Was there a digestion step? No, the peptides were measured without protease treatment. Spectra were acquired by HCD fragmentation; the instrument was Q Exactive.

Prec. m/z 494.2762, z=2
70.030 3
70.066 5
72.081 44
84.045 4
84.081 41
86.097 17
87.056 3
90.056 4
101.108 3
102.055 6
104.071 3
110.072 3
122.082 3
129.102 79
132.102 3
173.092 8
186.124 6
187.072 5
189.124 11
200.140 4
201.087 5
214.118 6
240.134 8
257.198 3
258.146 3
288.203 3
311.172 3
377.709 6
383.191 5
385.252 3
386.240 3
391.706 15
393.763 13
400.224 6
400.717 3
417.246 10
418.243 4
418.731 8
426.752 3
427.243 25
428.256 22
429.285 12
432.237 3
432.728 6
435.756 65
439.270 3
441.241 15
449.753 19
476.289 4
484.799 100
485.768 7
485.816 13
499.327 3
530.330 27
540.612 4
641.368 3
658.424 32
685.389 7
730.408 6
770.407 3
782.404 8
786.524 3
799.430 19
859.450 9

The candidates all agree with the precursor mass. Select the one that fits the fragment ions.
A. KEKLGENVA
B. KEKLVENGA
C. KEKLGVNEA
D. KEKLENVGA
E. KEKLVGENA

The answer is A.

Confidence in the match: 99%
Matched peaks: immonium V (72.081), immonium E-H2O (84.045), immonium K-NH3 (84.081), immonium L/I (86.097), immonium N (87.056), y1 (90.056), a1 (101.108), immonium E (102.055), y2 (189.124), b2-H2O (240.134), b2 (258.146), b3 (386.240), b7-NH3^2+ (391.706), b7^2+ (400.224), b8-NH3^2+ (441.241), b8^2+ (449.753), p-NH3^2+ (485.768), b4 (499.327), b6 (685.389), y7 (730.408), b7-NH3 (782.404), b7 (799.430), y8 (859.450)